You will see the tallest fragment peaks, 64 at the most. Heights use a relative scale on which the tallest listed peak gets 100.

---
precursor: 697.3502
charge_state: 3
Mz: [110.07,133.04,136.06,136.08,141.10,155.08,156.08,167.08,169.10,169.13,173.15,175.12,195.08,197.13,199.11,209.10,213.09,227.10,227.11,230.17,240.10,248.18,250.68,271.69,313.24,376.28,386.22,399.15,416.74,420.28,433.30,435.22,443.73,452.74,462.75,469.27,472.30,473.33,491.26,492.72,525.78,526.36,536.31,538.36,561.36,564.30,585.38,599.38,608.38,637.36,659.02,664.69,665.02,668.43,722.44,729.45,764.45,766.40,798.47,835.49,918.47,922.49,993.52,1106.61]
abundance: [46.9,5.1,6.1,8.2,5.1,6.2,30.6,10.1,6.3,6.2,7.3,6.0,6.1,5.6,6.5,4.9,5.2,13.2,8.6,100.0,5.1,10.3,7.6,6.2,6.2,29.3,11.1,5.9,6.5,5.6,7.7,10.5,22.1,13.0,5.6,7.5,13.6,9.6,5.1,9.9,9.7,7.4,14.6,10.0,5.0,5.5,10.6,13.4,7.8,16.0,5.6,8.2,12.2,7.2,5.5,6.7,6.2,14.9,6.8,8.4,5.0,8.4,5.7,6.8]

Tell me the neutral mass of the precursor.
Subtract 1.00728 from the m/z and multiply the result by 3: 2089.029 Da.

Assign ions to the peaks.
y1 (376.28), y2 (536.31), y3 (637.36), y4 (766.40), y6 (922.49), y7 (993.52), y8 (1106.61), b2++ (271.69), b5++ (492.72), b5-H3PO4++ (443.73), b8-H3PO4++ (564.30), p-H3PO4+++ (664.69), immonium C(cam) (133.04), cleaved tag (230.17), p-H3PO4+++ iso1 (665.02)

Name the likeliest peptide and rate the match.
[TMT6plex]-RRS[Phospho]C[Carbamidomethyl]DLAGVETC[Carbamidomethyl]K[TMT6plex]
Chance of being right: 99%